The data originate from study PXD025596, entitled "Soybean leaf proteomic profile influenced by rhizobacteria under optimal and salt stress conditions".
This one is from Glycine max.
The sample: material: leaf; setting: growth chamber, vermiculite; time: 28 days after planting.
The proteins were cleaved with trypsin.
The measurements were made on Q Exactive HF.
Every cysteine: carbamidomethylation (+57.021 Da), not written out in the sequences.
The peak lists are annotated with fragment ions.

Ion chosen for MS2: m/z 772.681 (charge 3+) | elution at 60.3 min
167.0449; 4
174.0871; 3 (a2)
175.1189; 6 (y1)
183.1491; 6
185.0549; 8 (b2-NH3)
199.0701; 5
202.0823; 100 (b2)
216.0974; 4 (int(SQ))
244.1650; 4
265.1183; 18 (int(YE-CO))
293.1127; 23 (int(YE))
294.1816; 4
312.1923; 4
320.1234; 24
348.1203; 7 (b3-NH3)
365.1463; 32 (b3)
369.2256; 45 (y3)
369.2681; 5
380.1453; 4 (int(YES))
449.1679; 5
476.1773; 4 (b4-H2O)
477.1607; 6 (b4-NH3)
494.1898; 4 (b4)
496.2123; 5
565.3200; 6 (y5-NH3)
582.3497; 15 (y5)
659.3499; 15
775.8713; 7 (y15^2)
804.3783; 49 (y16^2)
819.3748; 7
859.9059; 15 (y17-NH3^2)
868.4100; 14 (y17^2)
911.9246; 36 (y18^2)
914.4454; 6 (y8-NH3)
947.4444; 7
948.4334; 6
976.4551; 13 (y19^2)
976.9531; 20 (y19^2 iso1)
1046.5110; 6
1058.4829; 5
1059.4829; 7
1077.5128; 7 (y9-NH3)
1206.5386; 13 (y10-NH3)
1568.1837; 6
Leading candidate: SNYESQGGGGGVEYGYEGRPPR
Est. probability: 90%
Mods: none
Calculated mass: 2315.0203 Da
Intensity explained: 79%
Bond coverage: 9 of 21
Source protein: Uncharacterized protein (LOC100802570, I1N675)
Species: Glycine max